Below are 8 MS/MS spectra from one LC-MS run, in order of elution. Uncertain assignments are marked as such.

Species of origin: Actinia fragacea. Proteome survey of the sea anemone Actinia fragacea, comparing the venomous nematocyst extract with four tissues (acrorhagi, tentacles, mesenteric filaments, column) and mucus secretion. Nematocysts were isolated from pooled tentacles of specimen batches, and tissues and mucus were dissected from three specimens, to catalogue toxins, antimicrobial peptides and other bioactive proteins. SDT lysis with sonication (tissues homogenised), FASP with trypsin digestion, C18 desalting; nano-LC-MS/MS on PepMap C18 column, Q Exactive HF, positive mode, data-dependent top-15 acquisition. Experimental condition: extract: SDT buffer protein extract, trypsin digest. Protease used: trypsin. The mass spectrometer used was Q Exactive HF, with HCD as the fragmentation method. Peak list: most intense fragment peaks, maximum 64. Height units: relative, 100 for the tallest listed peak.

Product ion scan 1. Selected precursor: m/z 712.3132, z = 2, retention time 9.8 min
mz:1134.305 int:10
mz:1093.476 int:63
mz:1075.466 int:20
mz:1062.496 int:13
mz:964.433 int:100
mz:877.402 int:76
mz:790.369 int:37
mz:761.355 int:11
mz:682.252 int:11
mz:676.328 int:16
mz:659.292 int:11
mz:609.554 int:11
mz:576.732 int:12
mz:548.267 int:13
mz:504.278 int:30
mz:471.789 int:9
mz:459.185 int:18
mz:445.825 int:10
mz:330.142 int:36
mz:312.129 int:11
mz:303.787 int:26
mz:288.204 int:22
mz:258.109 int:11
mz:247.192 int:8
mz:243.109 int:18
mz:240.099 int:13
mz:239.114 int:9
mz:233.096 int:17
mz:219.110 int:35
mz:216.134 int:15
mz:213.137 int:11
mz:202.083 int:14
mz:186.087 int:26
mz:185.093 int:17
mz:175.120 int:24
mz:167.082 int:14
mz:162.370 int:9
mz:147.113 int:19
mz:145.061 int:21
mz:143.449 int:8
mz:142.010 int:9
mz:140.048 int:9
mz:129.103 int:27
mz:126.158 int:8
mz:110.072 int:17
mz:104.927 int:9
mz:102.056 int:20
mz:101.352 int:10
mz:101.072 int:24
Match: SGGQESSGNDSELR isolated at M+1
Confidence: 0.99
Calculated mass: 1421.6019 Da
Source protein: GRIP1-associated protein 1-like (LOC116301429, A0A6P8IHP4)
Precursor neutral mass: 1422.612 Da (M+1 peak)
Peak assignments:
964.433: y9+
877.402: y8+
1093.476: y10+
790.369: y7+
330.142: b4+
504.278: y4+
186.087: internal-GQ
175.120: y1+
101.072: imm. Q
288.204: y2+
145.061: b2+
1075.466: y10-H2O+
102.056: imm. E
459.185: b5+
243.109: internal-GGQ
202.083: b3+
240.099: internal-QE-H2O
659.292: y13-H2O++
258.109: internal-QE
312.129: b4-H2O+

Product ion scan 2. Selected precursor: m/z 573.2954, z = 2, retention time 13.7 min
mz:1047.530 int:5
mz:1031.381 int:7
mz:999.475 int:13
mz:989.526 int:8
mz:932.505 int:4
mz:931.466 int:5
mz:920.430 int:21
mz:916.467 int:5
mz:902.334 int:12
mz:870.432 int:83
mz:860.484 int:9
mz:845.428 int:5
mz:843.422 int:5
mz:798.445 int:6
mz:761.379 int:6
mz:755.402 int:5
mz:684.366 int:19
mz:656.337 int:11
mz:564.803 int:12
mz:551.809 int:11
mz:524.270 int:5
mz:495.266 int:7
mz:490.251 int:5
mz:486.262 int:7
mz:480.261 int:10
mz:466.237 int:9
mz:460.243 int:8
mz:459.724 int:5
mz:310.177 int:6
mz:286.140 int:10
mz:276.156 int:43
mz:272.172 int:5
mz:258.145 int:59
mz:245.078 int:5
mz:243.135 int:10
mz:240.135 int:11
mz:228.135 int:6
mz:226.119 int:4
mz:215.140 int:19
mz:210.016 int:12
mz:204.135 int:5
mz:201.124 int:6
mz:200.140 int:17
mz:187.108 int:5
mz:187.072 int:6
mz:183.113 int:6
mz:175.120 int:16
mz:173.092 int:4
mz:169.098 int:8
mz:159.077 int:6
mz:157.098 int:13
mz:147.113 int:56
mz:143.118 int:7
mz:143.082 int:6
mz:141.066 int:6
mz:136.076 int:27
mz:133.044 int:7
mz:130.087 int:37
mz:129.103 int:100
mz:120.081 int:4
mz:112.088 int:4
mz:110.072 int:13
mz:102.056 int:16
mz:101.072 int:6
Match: ADVVRDVDEK
Confidence: 0.99
Calculated mass: 1144.5724 Da
Source protein: Tropomyosin-1-like (LOC116307355, A0A6P8J928)
Precursor neutral mass: 1144.576 Da
Peak assignments:
129.103: y1-H2O+
870.432: b8+
258.145: a3+
147.113: y1+
276.156: y2+
130.087: y1-NH3+
102.056: imm. E
999.475: b9+
656.337: b6+
286.140: b3+
480.261: y8++
159.077: a2+
761.379: y6+
187.072: b2+
245.078: internal-DE
755.402: b7+
490.251: y4+
843.422: y7-NH3+
112.088: imm. R-NH3

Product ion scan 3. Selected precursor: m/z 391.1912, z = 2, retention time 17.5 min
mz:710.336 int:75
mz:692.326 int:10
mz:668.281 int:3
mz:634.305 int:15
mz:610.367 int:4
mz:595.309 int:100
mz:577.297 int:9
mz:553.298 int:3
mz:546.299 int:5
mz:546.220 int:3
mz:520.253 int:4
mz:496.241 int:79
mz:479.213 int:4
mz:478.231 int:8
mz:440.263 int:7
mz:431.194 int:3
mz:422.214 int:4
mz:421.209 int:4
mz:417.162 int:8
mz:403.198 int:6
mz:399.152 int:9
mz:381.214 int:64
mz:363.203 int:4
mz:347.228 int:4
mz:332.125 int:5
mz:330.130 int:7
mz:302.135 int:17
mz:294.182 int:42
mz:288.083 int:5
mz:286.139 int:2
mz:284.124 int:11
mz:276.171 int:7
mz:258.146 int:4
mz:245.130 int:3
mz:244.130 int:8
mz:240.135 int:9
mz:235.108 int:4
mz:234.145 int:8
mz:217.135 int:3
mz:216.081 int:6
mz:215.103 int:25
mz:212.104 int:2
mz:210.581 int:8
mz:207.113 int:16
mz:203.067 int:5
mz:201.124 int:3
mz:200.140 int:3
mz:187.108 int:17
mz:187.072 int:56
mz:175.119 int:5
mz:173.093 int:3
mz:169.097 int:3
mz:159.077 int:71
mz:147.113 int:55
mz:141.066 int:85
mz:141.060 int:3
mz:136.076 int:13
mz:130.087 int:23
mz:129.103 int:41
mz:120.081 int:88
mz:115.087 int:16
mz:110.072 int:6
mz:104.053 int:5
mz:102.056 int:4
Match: ADVDSFK
Confidence: 0.99
Calculated mass: 780.3654 Da
Source protein: Tropomyosin-1-like (LOC116306804, A0A6P8J419)
Precursor neutral mass: 780.368 Da
Peak assignments:
595.309: y5+
120.081: imm. F
496.241: y4+
710.336: y6+
159.077: a2+
381.214: y3+
187.072: b2+
147.113: y1+
294.182: y2+
129.103: y1-H2O+
215.103: internal-DV
130.087: y1-NH3+
187.108: internal-DV-CO
302.135: internal-VDS
207.113: internal-SF-CO
284.124: internal-VDS-H2O
692.326: y6-H2O+
577.297: y5-H2O+
417.162: internal-DVDS
478.231: y4-H2O+
276.171: y2-H2O+
330.130: internal-DVD
203.067: internal-DS
479.213: y4-NH3+
258.146: a3+
363.203: y3-H2O+
235.108: internal-SF
286.139: b3+

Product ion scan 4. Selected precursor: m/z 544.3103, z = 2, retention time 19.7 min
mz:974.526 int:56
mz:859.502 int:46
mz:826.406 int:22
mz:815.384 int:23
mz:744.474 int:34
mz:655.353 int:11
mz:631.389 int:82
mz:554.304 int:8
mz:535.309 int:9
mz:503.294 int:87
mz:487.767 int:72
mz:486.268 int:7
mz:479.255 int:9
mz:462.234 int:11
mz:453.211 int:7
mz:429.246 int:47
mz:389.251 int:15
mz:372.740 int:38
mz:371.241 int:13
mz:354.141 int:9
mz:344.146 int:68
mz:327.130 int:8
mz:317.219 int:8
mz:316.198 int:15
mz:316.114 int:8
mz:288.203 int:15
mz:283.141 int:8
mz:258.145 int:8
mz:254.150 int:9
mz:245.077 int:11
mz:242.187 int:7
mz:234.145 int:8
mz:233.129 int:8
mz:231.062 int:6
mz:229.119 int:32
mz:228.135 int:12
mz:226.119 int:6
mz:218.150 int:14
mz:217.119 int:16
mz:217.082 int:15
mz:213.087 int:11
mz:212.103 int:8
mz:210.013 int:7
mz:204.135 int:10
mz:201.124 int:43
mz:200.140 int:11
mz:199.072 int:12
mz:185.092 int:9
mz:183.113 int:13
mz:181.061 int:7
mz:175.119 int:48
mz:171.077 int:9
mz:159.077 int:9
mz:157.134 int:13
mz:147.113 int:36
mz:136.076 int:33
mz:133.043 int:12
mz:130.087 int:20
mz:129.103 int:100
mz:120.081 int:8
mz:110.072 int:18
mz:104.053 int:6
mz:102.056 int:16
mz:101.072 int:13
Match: IDDLKNTIR
Confidence: 0.99
Calculated mass: 1086.6033 Da
Source protein: Major antigen-like (LOC116302485, A0A6P8ILG1)
Precursor neutral mass: 1086.606 Da
Peak assignments:
503.294: y4+
631.389: y5+
487.767: y8++
344.146: b3+
974.526: y8+
175.119: y1+
859.502: y7+
201.124: a2+
372.740: y6++
744.474: y6+
229.119: b2+
389.251: y3+
288.203: y2+
316.198: y5++
371.241: y3-H2O+
535.309: p-H2O++
479.255: y8-NH3++
486.268: y4-NH3+
242.187: internal-LK
231.062: internal-DD

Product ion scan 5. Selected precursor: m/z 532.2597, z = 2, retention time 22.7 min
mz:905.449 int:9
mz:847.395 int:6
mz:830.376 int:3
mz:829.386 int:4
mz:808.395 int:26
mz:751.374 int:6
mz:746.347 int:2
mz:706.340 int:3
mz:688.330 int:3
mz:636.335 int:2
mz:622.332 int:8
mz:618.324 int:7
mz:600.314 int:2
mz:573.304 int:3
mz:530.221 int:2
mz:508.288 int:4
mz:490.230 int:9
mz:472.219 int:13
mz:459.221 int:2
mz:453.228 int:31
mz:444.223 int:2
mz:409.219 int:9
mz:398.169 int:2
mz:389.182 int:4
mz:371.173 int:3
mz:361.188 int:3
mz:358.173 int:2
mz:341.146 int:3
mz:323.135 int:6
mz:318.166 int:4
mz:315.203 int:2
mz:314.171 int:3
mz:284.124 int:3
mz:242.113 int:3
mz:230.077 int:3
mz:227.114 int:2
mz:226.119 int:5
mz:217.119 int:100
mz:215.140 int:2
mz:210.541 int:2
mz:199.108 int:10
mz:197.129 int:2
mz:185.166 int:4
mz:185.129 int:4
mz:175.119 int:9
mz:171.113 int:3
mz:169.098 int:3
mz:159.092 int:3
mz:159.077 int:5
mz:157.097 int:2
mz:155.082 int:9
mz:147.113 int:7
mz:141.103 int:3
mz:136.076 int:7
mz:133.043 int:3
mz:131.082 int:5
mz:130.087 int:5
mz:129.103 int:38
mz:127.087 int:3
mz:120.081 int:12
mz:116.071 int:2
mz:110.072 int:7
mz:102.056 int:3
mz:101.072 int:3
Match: DNKPGSFTPT
Confidence: 0.50
Precursor neutral mass: 1062.505 Da
Peak assignments:
217.119: y2+
120.081: imm. F
199.108: y2-H2O+
490.230: internal-PGSFT
847.395: b8+
829.386: b8-H2O+
318.166: y3+
389.182: internal-PGSF
706.340: y7+
102.056: y1-H2O+
242.113: internal-PGS
830.376: b8-NH3+
230.077: b2+
341.146: b3-NH3+
688.330: y7-H2O+
746.347: b7+
358.173: b3+

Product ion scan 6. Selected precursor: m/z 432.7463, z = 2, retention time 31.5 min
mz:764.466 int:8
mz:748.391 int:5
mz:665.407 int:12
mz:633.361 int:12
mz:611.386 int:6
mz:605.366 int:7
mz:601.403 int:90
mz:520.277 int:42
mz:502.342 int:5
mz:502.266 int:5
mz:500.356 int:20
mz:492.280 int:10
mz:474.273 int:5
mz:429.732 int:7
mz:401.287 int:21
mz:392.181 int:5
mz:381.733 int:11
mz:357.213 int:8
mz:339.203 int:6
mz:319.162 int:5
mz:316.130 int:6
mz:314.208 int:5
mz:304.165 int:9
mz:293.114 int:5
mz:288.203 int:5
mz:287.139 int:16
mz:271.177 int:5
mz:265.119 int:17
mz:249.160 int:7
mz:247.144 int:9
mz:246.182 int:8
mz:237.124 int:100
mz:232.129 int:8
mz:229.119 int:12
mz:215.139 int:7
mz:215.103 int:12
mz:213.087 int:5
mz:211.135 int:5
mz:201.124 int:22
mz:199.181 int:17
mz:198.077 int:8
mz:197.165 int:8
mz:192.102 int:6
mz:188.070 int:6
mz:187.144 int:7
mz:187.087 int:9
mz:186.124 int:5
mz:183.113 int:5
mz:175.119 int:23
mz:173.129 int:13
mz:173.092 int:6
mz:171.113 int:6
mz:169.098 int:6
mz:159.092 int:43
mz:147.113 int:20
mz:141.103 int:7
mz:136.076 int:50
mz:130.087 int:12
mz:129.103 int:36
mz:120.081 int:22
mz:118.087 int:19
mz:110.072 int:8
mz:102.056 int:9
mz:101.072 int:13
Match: KVEYINV
Confidence: 0.90
Calculated mass: 863.4753 Da
Precursor neutral mass: 863.478 Da
Peak assignments:
136.076: imm. Y
520.277: b4+
118.087: y1+
633.361: b5+
215.103: y2-NH3+
492.280: a4+
102.056: imm. E
357.213: b3+
232.129: y2+
605.366: a5+
339.203: b3-H2O+
502.266: b4-H2O+

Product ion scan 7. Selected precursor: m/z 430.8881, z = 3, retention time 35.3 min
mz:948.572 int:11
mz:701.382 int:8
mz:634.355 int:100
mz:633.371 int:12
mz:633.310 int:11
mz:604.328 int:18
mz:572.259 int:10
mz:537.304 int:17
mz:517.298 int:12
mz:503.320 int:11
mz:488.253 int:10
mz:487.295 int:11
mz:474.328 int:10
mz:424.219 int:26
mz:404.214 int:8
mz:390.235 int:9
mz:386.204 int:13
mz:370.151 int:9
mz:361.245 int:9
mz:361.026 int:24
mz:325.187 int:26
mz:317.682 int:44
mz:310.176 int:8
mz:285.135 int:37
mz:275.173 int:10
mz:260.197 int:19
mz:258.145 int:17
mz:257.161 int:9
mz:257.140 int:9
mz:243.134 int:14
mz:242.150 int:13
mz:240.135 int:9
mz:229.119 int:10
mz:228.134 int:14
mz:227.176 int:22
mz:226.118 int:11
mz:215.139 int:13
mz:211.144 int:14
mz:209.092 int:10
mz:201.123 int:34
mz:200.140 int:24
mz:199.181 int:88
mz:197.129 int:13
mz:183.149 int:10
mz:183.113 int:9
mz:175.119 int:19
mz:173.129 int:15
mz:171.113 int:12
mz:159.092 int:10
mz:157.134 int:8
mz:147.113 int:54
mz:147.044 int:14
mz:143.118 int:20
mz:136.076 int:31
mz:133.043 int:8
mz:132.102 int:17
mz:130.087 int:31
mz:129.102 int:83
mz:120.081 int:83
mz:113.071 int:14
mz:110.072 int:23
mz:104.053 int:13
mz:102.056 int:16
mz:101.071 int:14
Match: FHFGTPSLEQK
Confidence: 0.99
Calculated mass: 1289.6404 Da
Source protein: Xaa-Pro aminopeptidase 1-like (LOC116306636, A0A6P8J514)
Precursor neutral mass: 1289.642 Da
Peak assignments:
120.081: imm. F
129.102: y1-H2O+
147.113: y1+
285.135: b2+
130.087: y1-NH3+
110.072: imm. H
604.328: y5+
258.145: y2-NH3+
102.056: imm. E
101.071: imm. Q
386.204: y3-H2O+
517.298: y4+
572.259: b5-H2O+
275.173: y2+
257.140: a2+
257.161: y2-H2O+
701.382: y6+
404.214: y3+

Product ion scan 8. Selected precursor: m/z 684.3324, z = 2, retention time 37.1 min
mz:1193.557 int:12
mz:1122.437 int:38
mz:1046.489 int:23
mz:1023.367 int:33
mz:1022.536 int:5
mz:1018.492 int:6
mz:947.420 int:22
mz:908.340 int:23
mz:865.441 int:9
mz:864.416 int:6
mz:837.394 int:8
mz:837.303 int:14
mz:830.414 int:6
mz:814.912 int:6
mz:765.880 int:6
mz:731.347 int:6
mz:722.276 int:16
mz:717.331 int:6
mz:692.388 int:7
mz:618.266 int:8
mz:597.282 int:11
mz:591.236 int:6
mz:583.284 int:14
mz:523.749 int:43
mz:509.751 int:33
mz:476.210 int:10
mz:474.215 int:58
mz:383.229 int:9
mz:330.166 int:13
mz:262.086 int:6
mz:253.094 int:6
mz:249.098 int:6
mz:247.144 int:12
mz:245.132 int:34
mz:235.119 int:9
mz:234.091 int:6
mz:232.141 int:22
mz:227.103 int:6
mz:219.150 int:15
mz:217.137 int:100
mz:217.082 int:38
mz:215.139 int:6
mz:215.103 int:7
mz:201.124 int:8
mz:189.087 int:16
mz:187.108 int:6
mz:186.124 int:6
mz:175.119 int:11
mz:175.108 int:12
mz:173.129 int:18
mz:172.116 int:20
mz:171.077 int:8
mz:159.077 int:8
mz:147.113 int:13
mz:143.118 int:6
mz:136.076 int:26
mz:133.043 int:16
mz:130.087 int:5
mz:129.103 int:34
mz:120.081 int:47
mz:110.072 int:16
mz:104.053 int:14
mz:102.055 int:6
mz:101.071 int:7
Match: SEIIDHHDVFVG
Confidence: 0.45
Precursor neutral mass: 1366.650 Da
Peak assignments:
474.215: b8++
120.081: imm. F
523.749: b9++
217.082: b2+
1046.489: b9+
947.420: b8+
189.087: a2+
110.072: imm. H
330.166: b3+
175.108: y2+
1193.557: b10+
597.282: b10++
102.055: imm. E
1018.492: a9+